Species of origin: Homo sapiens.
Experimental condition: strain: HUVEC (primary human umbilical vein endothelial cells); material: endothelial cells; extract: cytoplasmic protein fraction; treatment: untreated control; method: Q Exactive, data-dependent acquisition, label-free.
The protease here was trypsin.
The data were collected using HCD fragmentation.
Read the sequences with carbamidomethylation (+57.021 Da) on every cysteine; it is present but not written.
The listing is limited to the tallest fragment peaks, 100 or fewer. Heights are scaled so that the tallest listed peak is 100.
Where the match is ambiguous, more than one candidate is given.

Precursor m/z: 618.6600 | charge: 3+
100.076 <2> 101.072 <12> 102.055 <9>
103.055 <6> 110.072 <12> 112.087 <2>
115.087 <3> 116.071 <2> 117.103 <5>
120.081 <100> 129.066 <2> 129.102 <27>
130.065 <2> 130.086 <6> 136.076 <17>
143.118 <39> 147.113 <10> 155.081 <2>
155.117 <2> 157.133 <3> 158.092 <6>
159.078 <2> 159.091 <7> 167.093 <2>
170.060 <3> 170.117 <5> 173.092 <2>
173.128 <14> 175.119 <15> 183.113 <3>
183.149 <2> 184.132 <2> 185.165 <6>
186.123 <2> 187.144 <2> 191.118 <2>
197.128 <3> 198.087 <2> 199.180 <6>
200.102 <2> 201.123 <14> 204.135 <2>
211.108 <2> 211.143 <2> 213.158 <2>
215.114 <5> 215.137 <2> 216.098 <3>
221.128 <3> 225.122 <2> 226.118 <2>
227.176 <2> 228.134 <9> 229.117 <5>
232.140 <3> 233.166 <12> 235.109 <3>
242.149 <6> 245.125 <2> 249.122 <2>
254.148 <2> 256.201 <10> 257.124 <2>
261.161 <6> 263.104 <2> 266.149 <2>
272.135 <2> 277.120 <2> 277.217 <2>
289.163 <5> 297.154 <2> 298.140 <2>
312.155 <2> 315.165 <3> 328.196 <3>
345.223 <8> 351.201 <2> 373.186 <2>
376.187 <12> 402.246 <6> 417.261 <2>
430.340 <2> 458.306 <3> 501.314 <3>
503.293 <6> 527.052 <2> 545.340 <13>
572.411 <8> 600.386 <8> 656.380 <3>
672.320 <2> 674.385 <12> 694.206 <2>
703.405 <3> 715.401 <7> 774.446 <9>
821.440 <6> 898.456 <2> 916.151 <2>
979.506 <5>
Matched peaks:
- y1 +R, 175.119
- y2 +G, 232.140
- y3 +G, 289.163
- y4 +I, 402.246
- y5 +V, 501.314
- y6 +V, 600.386
- y7 +D, 715.401
- b2 +FD, 263.104
- y1-NH3, 158.092
- y2-NH3, 215.114
- y3-NH3, 272.135
- b3-H2O, 373.186
- a2, 235.109
- internal IGG, 228.134
- internal VAA, 242.149
- internal FLD, 376.187
- Imm-R-NH3, 112.087
- Imm-F, 120.081
Ranking:
* FDKSCVAAFLDVVIGGR (high)
Formula: C83H132N22O24S
Intensity explained: 32%
Protein match: GTPase-activating protein and VPS9 domain-containing protein 1 (GAPVD1, Q14C86)
Organism: Homo sapiens
Stretches of unproven order: F1-D2, K3-L10